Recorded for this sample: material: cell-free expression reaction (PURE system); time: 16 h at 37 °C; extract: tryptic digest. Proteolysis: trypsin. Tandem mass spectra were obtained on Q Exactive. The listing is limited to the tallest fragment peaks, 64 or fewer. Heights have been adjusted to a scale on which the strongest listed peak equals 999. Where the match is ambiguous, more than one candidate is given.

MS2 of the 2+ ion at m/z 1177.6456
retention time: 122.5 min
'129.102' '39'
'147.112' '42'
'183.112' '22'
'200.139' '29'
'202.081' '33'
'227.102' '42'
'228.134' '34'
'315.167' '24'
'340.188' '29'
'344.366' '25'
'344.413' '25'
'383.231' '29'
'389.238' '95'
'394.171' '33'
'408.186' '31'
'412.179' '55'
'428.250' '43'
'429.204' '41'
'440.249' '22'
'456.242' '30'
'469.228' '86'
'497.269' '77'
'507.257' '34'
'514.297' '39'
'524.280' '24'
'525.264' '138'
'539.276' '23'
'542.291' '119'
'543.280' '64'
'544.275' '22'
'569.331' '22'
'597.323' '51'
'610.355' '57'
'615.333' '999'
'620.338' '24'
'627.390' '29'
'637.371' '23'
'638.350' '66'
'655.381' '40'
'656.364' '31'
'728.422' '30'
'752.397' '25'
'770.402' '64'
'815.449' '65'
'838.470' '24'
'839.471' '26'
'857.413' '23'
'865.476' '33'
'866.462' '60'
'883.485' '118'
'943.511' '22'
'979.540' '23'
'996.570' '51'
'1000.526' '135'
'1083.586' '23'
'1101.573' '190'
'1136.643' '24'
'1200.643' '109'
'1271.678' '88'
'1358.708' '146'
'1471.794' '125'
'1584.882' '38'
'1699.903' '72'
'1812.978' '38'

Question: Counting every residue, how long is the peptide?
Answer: It has 23 residues.

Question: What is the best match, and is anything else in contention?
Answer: AGVSNLLDILSAVTGQSIPELEK
Match confidence: 0.99
Runners-up: none found

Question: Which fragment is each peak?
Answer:
y1-H2O 129.102
y1 147.112
a3 200.139
internal SN 202.081
internal PE 227.102
b3 228.134
b4 315.167
internal IPE 340.188
y3 389.238
b5-NH3 412.179
internal SNLL 428.250
b5 429.204
internal NLLD 456.242
internal PELE 469.228
a6 514.297
b6-H2O 524.280
b6-NH3 525.264
b6 542.291
y5-H2O 597.323
y5 615.333
b7-H2O 637.371
b7-NH3 638.350
b7 655.381
y6 728.422
b8-H2O 752.397
b8 770.402
y7 815.449
b9-H2O 865.476
b9-NH3 866.462
b9 883.485
y8 943.511
b10-NH3 979.540
b10 996.570
y9 1000.526
y10 1101.573
y11 1200.643
y12 1271.678
y13 1358.708
y14 1471.794
y15 1584.882
y16 1699.903
y17 1812.978

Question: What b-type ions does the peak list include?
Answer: b3, b4, b5, b6, b7, b8, b9 and b10.

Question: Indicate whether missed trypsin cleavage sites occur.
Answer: Zero.